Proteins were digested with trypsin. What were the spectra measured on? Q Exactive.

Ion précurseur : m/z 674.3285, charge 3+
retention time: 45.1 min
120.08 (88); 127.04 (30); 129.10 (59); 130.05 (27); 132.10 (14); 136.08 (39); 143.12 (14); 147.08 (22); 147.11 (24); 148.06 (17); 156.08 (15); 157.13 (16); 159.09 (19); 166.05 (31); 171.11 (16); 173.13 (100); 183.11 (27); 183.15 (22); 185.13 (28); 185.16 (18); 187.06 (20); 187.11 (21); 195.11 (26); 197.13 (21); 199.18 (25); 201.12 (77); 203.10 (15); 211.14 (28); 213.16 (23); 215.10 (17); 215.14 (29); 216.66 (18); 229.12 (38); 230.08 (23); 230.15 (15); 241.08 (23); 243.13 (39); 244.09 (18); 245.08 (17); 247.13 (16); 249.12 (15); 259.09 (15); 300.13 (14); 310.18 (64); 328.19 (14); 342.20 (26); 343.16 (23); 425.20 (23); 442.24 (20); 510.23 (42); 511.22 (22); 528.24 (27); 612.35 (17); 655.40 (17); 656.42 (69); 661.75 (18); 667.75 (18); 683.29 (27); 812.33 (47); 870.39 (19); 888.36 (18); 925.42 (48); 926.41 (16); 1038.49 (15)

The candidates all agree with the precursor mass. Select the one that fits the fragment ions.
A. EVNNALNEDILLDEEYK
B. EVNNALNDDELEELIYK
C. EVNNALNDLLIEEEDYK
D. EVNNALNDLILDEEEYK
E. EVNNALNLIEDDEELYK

Answer: C

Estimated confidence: confident
Peak labels: 129.10 [y1-H2O+]; 136.08 [Imm-Y]; 147.08 [y2-NH3++]; 147.11 [y1+]; 201.12 [a2+]; 229.12 [b2+]; 300.13 [int NNA]; 310.18 [y2+]; 342.20 [int DLL]; 343.16 [b3+]; 425.20 [y3+]; 510.23 [b5-H2O+]; 511.22 [b5-NH3+]; 528.24 [b5+]; 683.29 [y5+]; 812.33 [y6+]; 870.39 [b8+]; 925.42 [y7+]; 1038.49 [y8+]